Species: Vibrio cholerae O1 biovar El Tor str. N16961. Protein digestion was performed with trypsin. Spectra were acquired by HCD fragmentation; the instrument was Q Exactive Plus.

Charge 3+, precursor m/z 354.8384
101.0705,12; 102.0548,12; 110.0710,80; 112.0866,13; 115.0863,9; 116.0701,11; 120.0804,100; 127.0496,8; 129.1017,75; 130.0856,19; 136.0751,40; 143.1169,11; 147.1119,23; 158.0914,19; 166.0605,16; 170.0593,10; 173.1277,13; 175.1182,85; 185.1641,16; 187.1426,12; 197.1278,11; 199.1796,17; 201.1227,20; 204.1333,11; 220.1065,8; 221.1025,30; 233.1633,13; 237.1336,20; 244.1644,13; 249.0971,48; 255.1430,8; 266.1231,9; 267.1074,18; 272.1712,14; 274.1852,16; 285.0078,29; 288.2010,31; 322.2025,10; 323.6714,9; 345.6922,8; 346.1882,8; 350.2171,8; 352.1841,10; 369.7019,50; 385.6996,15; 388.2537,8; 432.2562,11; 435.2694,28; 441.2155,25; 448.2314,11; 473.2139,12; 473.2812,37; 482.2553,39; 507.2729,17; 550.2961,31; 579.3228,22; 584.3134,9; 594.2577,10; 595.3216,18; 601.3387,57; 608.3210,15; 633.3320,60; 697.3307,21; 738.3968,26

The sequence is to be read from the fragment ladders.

The precursor has m/z 354.8384 and charge 3+, which gives a neutral mass of 1061.493 Da.

Beginning at water plus a proton (19.018), read the y ions from the C-terminus:
y1 175.1182: +156.1004 = R
y2 288.2010: +113.0828 = L/I
y3 435.2694: +147.0684 = F
y4 550.2961: +115.0267 = D
y5 697.3307: +147.0346 = M(+15.99)
Subtract the last y ion from the whole peptide (MH+): 365.17 = a stretch that the mass alone does not identify

From these steps alone: [365.17 Da]M[Oxidation]DFLR. Read L as L or I.

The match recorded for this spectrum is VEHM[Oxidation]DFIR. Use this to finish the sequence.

VEH weighs 365.170, for the gap of 365.17.
Whole peptide: calculated 1061.496 Da, measured 1061.493.

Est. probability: 0.98
Assigned peaks:
120.0804: F immonium
175.1182: y1
110.0710: H immonium
633.3320: y5-CH4SO
288.2010: y2
550.2961: y4
435.2694: y3
697.3307: y5
201.1227: a2
158.0914: y1-NH3
112.0866: R-NH3 immonium
102.0548: E immonium
473.2139: y7-H2O++